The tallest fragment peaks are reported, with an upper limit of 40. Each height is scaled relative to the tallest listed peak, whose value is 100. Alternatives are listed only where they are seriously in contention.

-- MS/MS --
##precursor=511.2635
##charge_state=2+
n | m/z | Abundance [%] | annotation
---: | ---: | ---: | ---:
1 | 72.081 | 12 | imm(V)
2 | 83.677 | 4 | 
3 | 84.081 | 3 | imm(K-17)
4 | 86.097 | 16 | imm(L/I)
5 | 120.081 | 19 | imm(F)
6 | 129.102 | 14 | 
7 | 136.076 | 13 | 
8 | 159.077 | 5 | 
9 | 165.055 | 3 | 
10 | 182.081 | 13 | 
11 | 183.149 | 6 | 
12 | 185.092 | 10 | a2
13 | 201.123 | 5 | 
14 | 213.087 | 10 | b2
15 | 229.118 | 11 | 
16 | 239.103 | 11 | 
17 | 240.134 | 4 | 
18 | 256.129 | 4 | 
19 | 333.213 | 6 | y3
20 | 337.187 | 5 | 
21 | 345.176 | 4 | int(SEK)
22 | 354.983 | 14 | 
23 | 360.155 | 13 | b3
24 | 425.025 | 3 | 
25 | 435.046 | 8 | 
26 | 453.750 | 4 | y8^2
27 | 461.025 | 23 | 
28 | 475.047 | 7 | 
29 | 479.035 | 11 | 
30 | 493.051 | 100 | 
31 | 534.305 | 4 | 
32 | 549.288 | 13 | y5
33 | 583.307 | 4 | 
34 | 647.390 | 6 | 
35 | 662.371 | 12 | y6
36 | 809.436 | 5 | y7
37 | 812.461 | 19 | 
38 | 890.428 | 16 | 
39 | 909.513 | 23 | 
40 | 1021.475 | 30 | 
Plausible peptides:
#1 DPFLSEKSV, near certain, 99%
PTMs: none
Mass error: -0.3 ppm
Share of listed intensity explained: 26%
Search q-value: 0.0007
From protein: Cyclic AMP-responsive element-binding protein 3-like protein 2 (CREB3L2, Q70SY1)
Residues: 54-62
Protein's organism: Homo sapiens
Residues the ladder does not order: S5-E6, K7-V9

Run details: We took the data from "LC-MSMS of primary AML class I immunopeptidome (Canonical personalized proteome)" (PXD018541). In terms of species, the sample is from Homo sapiens. The study sought tumor-specific antigens for an anti-leukemia vaccine by deep profiling of MHC class I-presented peptides from primary acute myeloid leukemia samples of 19 patients. Immunopeptidomes were searched against personalized canonical proteomes derived from each patient's RNA sequencing. One patient sample was expanded as a xenograft tumor in immunodeficient mice. Conditions of this sample: material: leukemic blasts; clinical group: acute myeloid leukemia; extract: MHC class I peptides. Protease treatment was omitted before the peptides were measured. Analysis was carried out on Q Exactive HF.